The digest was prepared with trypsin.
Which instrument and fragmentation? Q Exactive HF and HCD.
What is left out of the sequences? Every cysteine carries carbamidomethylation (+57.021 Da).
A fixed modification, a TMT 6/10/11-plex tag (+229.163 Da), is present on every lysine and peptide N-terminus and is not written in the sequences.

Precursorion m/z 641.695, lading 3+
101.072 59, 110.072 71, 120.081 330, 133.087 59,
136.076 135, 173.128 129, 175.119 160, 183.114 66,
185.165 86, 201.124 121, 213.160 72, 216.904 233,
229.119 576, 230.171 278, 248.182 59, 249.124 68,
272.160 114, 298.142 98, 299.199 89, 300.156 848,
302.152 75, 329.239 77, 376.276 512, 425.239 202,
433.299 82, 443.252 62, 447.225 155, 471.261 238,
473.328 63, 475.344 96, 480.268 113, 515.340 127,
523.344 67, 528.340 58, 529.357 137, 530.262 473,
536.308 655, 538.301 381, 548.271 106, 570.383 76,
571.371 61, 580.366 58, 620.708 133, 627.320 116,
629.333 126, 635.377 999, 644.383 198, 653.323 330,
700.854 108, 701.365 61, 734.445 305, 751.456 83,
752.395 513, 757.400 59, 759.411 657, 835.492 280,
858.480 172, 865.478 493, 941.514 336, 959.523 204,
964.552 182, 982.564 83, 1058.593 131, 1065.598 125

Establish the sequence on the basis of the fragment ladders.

The precursor at m/z 641.695 with charge 3+ has a neutral mass of 1922.063 Da.

The y series is read from the C-terminus and starts from water plus a proton (19.018):
y1 175.119: +156.101 = R
y? 538.301: +363.182 = a gap, left open
y? 653.323: +115.022 = D
y? 752.395: +99.072 = V
y? 865.478: +113.083 = L/I
y? 964.552: +99.074 = V
y? 1065.598: +101.046 = T
Intact peptide (MH+) less the final y ion: 857.47 = a gap, left open

Stepping through the b ions from the N-terminus, beginning from a proton (1.007):
b1 329.239: +328.232 = V with the terminal +229.16
b3 515.340: +186.101 = possibly S + V
b4 644.383: +129.043 = E
b5 759.411: +115.028 = D
b6 858.480: +99.069 = V
b7 959.523: +101.043 = T
b8 1058.593: +99.070 = V

So far the sequence reads V[186.101 Da]EDVTVLVD[363.182 Da]R, with masses in place of the unread parts. Leu and Ile weigh the same, so both are written L.

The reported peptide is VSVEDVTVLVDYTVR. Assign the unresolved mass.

SV accounts for the 186.101 gap (calc. 186.100).
YTV accounts for the 363.182 gap (calc. 363.179).
The whole peptide comes to 1922.056 Da, against 1922.063 measured.

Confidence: 99%
Annotated peaks: imm. Y at 136.076, y1 at 175.119, cleaved tag at 230.171, b1 at 329.239, b3 at 515.340, y4 at 538.301, b4 at 644.383, y5 at 653.323, y6 at 752.395, b5 at 759.411, b6 at 858.480, y7 at 865.478, b7-H2O at 941.514, b7 at 959.523, y8 at 964.552, b8 at 1058.593, y9 at 1065.598